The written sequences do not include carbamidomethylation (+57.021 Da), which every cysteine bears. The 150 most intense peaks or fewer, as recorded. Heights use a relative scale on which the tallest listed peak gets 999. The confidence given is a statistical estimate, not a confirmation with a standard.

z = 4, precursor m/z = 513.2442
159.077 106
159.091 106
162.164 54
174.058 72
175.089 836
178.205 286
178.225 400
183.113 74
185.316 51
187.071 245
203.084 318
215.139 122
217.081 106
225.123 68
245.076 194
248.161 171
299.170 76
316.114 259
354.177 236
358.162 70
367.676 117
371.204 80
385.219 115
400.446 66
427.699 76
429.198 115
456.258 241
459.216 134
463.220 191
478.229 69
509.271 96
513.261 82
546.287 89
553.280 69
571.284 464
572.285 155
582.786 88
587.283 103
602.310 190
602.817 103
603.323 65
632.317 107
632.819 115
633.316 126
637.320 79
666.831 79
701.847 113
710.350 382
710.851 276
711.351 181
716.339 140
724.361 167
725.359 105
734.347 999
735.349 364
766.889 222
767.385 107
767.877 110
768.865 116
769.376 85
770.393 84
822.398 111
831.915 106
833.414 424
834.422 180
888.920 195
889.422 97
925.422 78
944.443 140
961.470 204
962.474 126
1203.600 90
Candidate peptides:
#1 AMADELSEK(gg)QVYDAHTK | almost certain
Modified residues: a diglycine remnant of ubiquitin on K9
Monoisotopic mass: 2048.9473 Da
Intensity explained: 68%
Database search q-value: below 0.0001
From protein: Caveolin-1 (CAV1, Q03135)
Neutral mass: 2048.948 Da
Stretches of unproven order: A1-M2, D4-E5, T16-K17
Peak labels:
y2 +TK 248.161
y3 +H 385.219
y4 +A 456.258
y5 +D 571.284
y6 +Y 734.347
y6(2+) 367.676
y7 +V 833.414
y8 +Q 961.470
y9 +K(gg) 1203.600
y9(2+) 602.310
y10(2+) +E 666.831
y11(2+) +S 710.350
y12(2+) +L 766.889
y14(2+) +DE 888.920
b2 +AM 203.084
y5-H2O 553.280
y6-H2O 716.339
y8-NH3 944.443
y13-H2O(2+) 822.398
a2 175.089
int(AD-CO) 159.077
int(AD) 187.071
int(SE) 217.081
int(DE) 245.076
int(ADE) 316.114
int(DEL) 358.162
int(K(gg)Q) 371.204
int(ADEL) 429.198
y5 iso1 572.285
y9(2+) iso1 602.817
y9(2+) iso2 603.323
y11(2+) iso1 710.851
y11(2+) iso2 711.351
y6 iso1 735.349
y12(2+) iso1 767.385
y7 iso1 834.422
y14(2+) iso1 889.422
y8 iso1 962.474

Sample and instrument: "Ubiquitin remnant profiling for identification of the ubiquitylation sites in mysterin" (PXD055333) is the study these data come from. The sample derives from Homo sapiens. Recorded for this sample: strain: HEK293T; material: cells; genotype: mysterin ATPase mutant (K2426A/K2775A) overexpression; extract: K-ε-GG ubiquitin remnant peptide enrichment. The digesting enzyme was trypsin. Peptides were fragmented with HCD and the spectra were recorded on Orbitrap Fusion Lumos.